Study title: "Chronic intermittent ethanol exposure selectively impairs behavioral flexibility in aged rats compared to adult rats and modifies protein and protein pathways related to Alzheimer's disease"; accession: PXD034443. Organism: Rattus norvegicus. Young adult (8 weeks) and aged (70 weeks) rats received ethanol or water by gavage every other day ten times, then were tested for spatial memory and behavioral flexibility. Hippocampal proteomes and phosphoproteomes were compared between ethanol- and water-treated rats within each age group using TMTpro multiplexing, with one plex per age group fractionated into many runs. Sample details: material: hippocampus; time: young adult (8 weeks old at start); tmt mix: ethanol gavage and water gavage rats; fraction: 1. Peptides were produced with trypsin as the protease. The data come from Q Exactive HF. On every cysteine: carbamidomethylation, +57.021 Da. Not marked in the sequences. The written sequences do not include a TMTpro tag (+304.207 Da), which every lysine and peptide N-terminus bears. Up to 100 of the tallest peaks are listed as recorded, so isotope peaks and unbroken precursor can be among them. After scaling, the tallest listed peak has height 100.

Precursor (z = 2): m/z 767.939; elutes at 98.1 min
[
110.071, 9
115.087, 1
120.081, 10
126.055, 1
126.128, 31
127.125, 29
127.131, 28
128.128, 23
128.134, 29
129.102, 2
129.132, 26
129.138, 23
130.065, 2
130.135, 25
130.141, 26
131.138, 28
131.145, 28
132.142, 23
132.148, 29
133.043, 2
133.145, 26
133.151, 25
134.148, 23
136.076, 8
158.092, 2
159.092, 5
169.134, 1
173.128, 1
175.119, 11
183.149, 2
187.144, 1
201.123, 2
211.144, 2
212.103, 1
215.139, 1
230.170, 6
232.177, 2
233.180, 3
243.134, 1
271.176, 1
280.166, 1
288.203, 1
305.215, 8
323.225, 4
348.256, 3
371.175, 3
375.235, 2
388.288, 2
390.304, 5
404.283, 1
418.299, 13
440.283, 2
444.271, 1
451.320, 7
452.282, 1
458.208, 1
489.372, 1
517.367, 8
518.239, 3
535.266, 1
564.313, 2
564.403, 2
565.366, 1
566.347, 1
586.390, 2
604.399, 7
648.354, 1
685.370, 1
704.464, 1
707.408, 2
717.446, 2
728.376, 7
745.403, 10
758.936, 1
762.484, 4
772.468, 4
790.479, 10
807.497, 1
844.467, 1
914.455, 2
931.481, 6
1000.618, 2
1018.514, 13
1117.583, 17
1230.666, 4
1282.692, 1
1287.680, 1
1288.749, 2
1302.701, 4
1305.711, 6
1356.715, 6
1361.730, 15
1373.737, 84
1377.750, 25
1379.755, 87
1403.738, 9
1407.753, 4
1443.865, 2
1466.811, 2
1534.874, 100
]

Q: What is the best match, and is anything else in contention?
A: {"LVSWPLCSLR": "99%"}

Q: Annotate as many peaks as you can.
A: [(1534.874, "p"), (126.128, "reporter"), (127.125, "reporter"), (128.134, "reporter"), (132.148, "reporter"), (131.138, "reporter"), (127.131, "reporter"), (131.145, "reporter"), (129.132, "reporter"), (130.141, "reporter"), (133.145, "reporter"), (133.151, "reporter"), (130.135, "reporter"), (128.128, "reporter"), (132.142, "reporter"), (129.138, "reporter"), (134.148, "reporter"), (1117.583, "y9"), (1018.514, "y8"), (418.299, "b1"), (175.119, "y1"), (745.403, "y6"), (790.479, "b4"), (305.215, "tag ion"), (517.367, "b2"), (604.399, "b3"), (728.376, "y6-NH3"), (931.481, "y7"), (390.304, "a1"), (159.092, "imm W"), (772.468, "b4-H2O"), (762.484, "a4"), (371.175, "internal-PLC"), (518.239, "y4-NH3"), (1000.618, "b6"), (158.092, "y1-NH3"), (375.235, "y3"), (914.455, "y7-NH3"), (133.043, "imm C(cam)"), (586.390, "b3-H2O"), (758.936, "p-H2O 2+"), (288.203, "y2"), (458.208, "internal-PLCS"), (271.176, "y2-NH3"), (648.354, "y5"), (489.372, "a2"), (535.266, "y4")]